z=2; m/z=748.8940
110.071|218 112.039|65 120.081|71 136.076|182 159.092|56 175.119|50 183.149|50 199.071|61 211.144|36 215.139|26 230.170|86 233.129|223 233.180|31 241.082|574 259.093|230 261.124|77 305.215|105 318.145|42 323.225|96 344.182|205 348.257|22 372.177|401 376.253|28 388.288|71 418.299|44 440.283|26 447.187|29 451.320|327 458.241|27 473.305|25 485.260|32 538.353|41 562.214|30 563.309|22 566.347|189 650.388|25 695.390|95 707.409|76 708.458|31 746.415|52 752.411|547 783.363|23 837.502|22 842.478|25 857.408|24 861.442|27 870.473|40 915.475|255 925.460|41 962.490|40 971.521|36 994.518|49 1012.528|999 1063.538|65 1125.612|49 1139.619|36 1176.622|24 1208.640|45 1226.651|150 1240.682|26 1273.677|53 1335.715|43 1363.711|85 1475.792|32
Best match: [+42.0106]-SEILPYGEDK[+304.2071] 0.99
Monoisotopic mass: 1495.7731 Da
Precursor error: +0.2 ppm
Backbone bonds with an ion: 8 of 9
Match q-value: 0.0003
Organism: Rattus norvegicus
Measured neutral mass: 1495.773 Da
What each peak is: 1012.53: y6; 241.08: b2-H2O; 752.41: y4; 372.18: b3; 451.32: y1; 915.48: y5; 259.09: b2; 233.13: internal PY-CO; 344.18: a3; 566.35: y2; 136.08: Y immonium; 305.22: whole tag; 695.39: y3; 261.12: internal PY; 183.15: internal LP-CO; 994.52: y6-H2O; 1125.61: y7; 318.15: internal PYG; 211.14: internal LP; 485.26: b4; 562.21: internal PYGED; 447.19: internal PYGE; 458.24: y5^2+; 563.31: y7^2+

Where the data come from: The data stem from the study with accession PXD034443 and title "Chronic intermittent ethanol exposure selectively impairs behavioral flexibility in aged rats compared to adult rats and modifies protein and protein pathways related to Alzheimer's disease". Species sampled: Rattus norvegicus. Experimental condition: material: hippocampus; time: young adult (8 weeks old at start); tmt mix: ethanol gavage and water gavage rats; fraction: 10. The peptides come from proteins digested with trypsin. Acquired on Q Exactive HF.